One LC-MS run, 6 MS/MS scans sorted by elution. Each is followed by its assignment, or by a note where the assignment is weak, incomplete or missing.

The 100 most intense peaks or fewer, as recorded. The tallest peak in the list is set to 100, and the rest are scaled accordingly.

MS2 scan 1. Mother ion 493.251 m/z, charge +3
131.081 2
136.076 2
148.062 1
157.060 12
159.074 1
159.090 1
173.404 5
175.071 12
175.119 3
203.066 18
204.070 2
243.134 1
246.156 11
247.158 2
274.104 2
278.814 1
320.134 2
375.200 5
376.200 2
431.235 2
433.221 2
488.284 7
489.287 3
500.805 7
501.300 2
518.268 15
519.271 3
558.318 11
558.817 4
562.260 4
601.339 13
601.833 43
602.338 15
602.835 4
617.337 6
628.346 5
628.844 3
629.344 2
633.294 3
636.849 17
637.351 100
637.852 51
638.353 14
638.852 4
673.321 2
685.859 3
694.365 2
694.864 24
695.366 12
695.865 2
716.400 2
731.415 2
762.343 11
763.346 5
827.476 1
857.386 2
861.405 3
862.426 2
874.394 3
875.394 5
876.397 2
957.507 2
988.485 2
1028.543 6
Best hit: (pyro)-QHALEAEVVSQAGR (good, 90%)
Explained intensity: 12% | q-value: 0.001 | Source protein: Protein translocase subunit SecA (secA, A0A0D8FVV7) | Location: 464-477 | Taxon: Ferrimicrobium acidiphilum
Fragment annotation: 175.119 = y1 | 320.134 = b3 | 431.235 = y4 | 433.221 = b4 | 518.268 = y5 | 519.271 = y5 13C | 562.260 = b5 | 617.337 = y6 | 633.294 = b6 | 716.400 = y7 | 762.343 = b7 | 763.346 = b7 13C | 861.405 = b8
Likely also present: SDASDRLELLEAR, 3+, precursor 492.25. Ions: 203.066 = b2 | 246.156 = y2 | 274.104 = b3 | 375.200 = y3 | 488.284 = y4 | 874.394 = b8

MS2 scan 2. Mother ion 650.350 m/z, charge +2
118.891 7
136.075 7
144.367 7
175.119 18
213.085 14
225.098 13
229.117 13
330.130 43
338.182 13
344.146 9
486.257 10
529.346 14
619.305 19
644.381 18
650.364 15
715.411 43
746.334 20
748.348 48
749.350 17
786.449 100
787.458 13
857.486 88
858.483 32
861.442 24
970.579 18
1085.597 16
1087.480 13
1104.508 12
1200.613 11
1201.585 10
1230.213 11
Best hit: VDDLAAADILQR (firm, 99%)
Explained intensity: 56% | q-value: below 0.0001 | Source protein: Putative pre-16S rRNA nuclease (yrrK, A0A0D8FY74) | Location: 115-126 | Taxon: Ferrimicrobium acidiphilum
Fragment annotation: 175.119 = y1 | 229.117 = int DL | 330.130 = b3 | 344.146 = int DDL | 529.346 = y4 | 715.411 = y6 | 786.449 = y7 | 787.458 = y7 13C | 857.486 = y8 | 858.483 = y8 13C | 1085.597 = y10

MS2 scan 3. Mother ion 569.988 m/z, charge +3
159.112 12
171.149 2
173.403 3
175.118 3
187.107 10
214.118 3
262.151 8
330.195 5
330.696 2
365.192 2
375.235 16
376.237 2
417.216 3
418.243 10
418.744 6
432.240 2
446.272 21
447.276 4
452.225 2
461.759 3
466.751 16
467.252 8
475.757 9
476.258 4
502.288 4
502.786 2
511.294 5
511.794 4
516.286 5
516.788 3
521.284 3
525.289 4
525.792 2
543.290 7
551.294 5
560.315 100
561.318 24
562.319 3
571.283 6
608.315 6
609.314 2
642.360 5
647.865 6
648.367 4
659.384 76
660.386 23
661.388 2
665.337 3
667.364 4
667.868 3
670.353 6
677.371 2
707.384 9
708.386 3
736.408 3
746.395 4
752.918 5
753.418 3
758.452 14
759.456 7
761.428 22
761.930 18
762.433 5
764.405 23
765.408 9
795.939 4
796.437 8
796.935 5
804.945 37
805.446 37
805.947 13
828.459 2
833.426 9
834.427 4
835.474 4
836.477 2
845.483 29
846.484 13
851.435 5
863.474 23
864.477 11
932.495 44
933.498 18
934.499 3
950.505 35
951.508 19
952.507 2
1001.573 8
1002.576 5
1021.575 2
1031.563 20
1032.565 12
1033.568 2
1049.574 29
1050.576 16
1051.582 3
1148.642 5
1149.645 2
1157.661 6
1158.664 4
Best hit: VSGGLHGVGVSVVNALSR (firm, 99%)
Explained intensity: 92% | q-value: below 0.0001 | Source protein: DNA topoisomerase (ATP-hydrolyzing) (gyrBR, A0A0D8FW09) | Location: 115-132 | Taxon: Ferrimicrobium acidiphilum
Fragment annotation: 159.112 = a2 | 175.118 = y1 | 187.107 = b2 | 214.118 = int VN | 262.151 = y2 | 330.195 = y6²⁺ | 330.696 = y6²⁺ 13C | 365.192 = int GGLH | 375.235 = y3 | 376.237 = y3 13C | 432.240 = b10²⁺ | 446.272 = y4 | 447.276 = y4 13C | 466.751 = b11-H2O²⁺ | 467.252 = b11-H2O²⁺ 13C | 475.757 = b11²⁺ | 476.258 = b11²⁺ 13C | 516.286 = b12-H2O²⁺ | 516.788 = b12-H2O²⁺ 13C | 525.289 = b12²⁺ | 525.792 = b12²⁺ 13C | 543.290 = y5-NH3 | 551.294 = b6 | 560.315 = y5 | 561.318 = y5 13C | 562.319 = y5 13C2 | 608.315 = b7 | 609.314 = b7 13C | 642.360 = y6-NH3 | 647.865 = y13²⁺ | 648.367 = y13²⁺ 13C | 659.384 = y6 | 660.386 = y6 13C | 661.388 = y6 13C2 | 667.364 = b15²⁺ | 667.868 = b15²⁺ 13C | 707.384 = b8 | 708.386 = b8 13C | 736.408 = a9 | 746.395 = b9-H2O | 752.918 = y16-NH3²⁺ | 753.418 = y16-NH3²⁺ 13C | 758.452 = y7 | 759.456 = y7 13C | 761.428 = y16²⁺ | 761.930 = y16²⁺ 13C | 762.433 = y16²⁺ 13C2 | 764.405 = b9 | 765.408 = b9 13C | 795.939 = y17-H2O²⁺ | 796.437 = y17-NH3²⁺ | 796.935 = y17-NH3²⁺ 13C | 804.945 = y17²⁺ | 805.446 = y17²⁺ 13C | 805.947 = y17²⁺ 13C2 | 828.459 = y8-NH3 | 835.474 = a10 | 836.477 = a10 13C | 845.483 = y8 | 846.484 = y8 13C | 863.474 = b10 | 864.477 = b10 13C | 932.495 = b11-H2O | 933.498 = b11-H2O 13C | 934.499 = b11-H2O 13C2 | 950.505 = b11 | 951.508 = b11 13C | 952.507 = b11 13C2 | 1001.573 = y10 | 1002.576 = y10 13C | 1021.575 = a12 | 1031.563 = b12-H2O | 1032.565 = b12-H2O 13C | 1033.568 = b12-H2O 13C2 | 1049.574 = b12 | 1050.576 = b12 13C | 1051.582 = b12 13C2 | 1148.642 = b13 | 1149.645 = b13 13C | 1157.661 = y12 | 1158.664 = y12 13C

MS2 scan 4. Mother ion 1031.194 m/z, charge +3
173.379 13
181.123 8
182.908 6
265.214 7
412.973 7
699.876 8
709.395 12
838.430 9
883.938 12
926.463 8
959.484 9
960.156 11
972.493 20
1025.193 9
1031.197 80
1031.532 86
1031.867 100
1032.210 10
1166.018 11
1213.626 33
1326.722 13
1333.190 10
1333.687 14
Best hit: SKPNPPTVPTSATQAGC(cam)ALGALGATMSGHLAK (tentative, 60%)
Fragment annotation: 959.484 = b20-H2O²⁺ | 972.493 = y10 | 1025.193 = p-H2O³⁺ | 1031.197 = p³⁺ | 1031.532 = p³⁺ 13C | 1031.867 = p³⁺ 13C2 | 1032.210 = p³⁺ 13C3 | 1213.626 = y13 | 1326.722 = y14 | 1333.190 = y28²⁺ | 1333.687 = y28²⁺ 13C

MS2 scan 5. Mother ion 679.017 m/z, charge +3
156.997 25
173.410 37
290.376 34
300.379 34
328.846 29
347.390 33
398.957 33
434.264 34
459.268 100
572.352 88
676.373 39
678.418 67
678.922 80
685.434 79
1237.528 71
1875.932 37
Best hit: YGGTEITVDGEDLLILNGR (tentative, 60%)
Fragment annotation: 459.268 = y4 | 572.352 = y5 | 685.434 = y6 | 1237.528 = b12

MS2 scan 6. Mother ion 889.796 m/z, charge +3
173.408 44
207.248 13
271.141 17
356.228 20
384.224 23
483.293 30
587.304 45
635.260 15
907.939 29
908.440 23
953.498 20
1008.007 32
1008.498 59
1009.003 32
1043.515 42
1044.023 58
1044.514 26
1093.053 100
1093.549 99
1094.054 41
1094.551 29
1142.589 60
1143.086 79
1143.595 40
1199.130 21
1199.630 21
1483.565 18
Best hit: AGAALVVASLAAFEESQVNAVDHIER (good, 90%)
Explained intensity: 74% | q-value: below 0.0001 | Source protein: UDP-N-acetylglucosamine 1-carboxyvinyltransferase (murA, A0A0D8FW83) | Location: 374-399 | Taxon: Ferrimicrobium acidiphilum
Fragment annotation: 271.141 = b4 | 356.228 = a5 | 384.224 = b5 | 483.293 = b6 | 907.939 = y16²⁺ | 908.440 = y16²⁺ 13C | 1008.007 = y18²⁺ | 1043.515 = y19²⁺ | 1044.023 = y19²⁺ 13C | 1093.053 = y20²⁺ | 1093.549 = y20²⁺ 13C | 1094.054 = y20²⁺ 13C2 | 1094.551 = y20²⁺ 13C3 | 1142.589 = y21²⁺ | 1143.086 = y21²⁺ 13C | 1143.595 = y21²⁺ 13C2 | 1199.130 = y22²⁺ | 1199.630 = y22²⁺ 13C

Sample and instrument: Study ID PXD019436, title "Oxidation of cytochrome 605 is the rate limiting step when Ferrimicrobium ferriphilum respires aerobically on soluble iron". This sample is of Ferrimicrobium acidiphilum DSM 19497 origin. Proteolytic enzyme: trypsin. The fragmentation method was HCD, and the measurements were made on Orbitrap Fusion.